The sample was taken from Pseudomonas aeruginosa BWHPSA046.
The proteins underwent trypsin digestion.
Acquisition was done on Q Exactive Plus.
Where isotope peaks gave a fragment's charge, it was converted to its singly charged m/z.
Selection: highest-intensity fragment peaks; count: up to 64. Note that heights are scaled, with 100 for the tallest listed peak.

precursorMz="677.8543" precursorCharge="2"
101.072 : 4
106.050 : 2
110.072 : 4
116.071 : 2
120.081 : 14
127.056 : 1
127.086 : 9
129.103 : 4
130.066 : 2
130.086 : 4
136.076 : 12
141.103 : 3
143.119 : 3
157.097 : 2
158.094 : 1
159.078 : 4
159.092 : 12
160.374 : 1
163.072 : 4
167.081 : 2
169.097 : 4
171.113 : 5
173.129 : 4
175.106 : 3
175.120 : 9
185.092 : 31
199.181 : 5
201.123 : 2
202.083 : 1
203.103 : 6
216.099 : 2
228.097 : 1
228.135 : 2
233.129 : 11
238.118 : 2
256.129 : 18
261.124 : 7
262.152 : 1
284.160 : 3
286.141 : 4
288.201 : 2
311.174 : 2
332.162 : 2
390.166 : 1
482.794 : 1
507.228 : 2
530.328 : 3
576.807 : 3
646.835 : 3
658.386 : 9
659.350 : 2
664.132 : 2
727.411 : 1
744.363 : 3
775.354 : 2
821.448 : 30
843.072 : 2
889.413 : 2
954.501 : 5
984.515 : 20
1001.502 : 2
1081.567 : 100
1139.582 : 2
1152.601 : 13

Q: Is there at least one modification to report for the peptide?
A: The answer is no.

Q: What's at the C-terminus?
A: Arginine, R.

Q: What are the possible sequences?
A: TTAPYYQEILR (99%)

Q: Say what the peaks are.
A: y1+ +R at 175.12, y2+ +L at 288.20, y4+ +EI at 530.33, y5+ +Q at 658.39, y6+ +Y at 821.45, y7+ +Y at 984.52, y8+ +P at 1081.57, y9+ +A at 1152.60, y9++ at 576.81, b2+ +TT at 203.10, y1-NH3+ at 158.09, b2-H2O+ at 185.09, b3-H2O+ at 256.13, a2+ at 175.11, int. AP-CO at 141.10, int. AP at 169.10, int. PY-CO at 233.13, int. PY at 261.12, int. APY at 332.16, imm(Q) at 101.07, imm(Y) at 136.08

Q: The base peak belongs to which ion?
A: The peak at m/z 1081.567 is the ion y8+, which here means the last 8 residues (PYYQEILR), charge 1+.

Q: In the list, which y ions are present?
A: y1, y2, y4, y5, y6, y7, y8 and y9.

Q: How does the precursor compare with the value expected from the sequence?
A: The expected m/z is 677.8537, making the error +0.9 ppm.